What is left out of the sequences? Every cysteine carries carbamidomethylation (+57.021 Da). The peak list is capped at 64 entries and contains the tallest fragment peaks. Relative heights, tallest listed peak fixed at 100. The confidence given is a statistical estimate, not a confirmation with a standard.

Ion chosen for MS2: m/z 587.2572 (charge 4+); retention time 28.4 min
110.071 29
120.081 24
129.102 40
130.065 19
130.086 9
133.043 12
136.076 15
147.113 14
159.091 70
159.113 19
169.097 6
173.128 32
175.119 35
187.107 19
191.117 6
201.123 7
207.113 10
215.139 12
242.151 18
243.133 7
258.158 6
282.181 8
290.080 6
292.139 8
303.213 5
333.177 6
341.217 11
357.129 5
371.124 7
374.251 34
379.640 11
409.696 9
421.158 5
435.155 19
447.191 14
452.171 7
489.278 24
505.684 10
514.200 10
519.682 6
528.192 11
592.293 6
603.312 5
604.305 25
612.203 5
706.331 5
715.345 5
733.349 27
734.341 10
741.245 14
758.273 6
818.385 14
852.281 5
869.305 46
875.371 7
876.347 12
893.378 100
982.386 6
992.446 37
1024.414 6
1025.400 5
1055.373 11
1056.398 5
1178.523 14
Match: VSIPGHCCEQWVCEDDAKR
P(correct): 99%
Formula: C96H148N30O33S3
Monoisotopic mass: 2344.9987 Da
Precursor mass error: +0.4 ppm
Bonds covered: 10 of 18
Neutral mass: 2345.000 Da
Peak labels: y1 = 175.12 | y2 = 303.21 | y3 = 374.25 | y4 = 489.28 | y5 = 604.31 | y6 = 733.35 | y7 = 893.38 | y7^2+ = 447.19 | y8 = 992.45 | y9 = 1178.52 | b2 = 187.11 | y7-18 = 875.37 | y7-17 = 876.35 | b2-18 = 169.10 | b3-18 = 282.18 | a2 = 159.11 | SI-28 internal = 173.13 | SI internal = 201.12 | CE internal = 290.08 | PGH internal = 292.14 | PGHC internal = 452.17 | PGHCC internal = 612.20 | PGHCCE internal = 741.25 | imm(H) = 110.07 | imm(C(cam)) = 133.04 | imm(W) = 159.09

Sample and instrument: Experimental condition: run type: standard. The spectra were recorded with HCD fragmentation. The sample consists of synthetic peptides.